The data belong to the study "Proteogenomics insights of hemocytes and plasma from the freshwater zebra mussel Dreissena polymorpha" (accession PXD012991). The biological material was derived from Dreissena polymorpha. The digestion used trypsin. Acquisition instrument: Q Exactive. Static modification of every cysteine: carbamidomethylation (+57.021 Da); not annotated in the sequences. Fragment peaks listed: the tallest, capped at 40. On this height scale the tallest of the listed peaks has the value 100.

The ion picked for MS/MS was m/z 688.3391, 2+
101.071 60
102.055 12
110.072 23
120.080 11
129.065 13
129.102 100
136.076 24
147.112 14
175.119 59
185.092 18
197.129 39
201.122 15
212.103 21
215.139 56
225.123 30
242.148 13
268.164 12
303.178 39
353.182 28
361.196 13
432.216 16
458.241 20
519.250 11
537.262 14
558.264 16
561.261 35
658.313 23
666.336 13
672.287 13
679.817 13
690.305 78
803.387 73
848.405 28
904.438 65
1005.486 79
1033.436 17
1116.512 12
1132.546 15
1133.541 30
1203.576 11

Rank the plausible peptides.
1) ELQTTIEEEQR (prob. 99%)

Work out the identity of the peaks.
175.119 -> y1+ | 303.178 -> y2+ | 432.216 -> y3+ | 561.261 -> y4+ | 690.305 -> y5+ | 803.387 -> y6+ | 904.438 -> y7+ | 1005.486 -> y8+ | 1133.541 -> y9+ | 1116.512 -> y9-NH3+ | 225.123 -> b2-H2O+ | 353.182 -> b3-H2O+ | 102.055 -> a1+ | 215.139 -> a2+ | 242.148 -> int LQ | 101.071 -> imm(Q)

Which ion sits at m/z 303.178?
The m/z 303.178 peak is y2+, meaning the last 2 residues (QR), charge 1+.

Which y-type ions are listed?
y1, y2, y3, y4, y5, y6, y7, y8 and y9.

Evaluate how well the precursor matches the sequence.
The computed m/z is 688.3386; the error is therefore +0.7 ppm.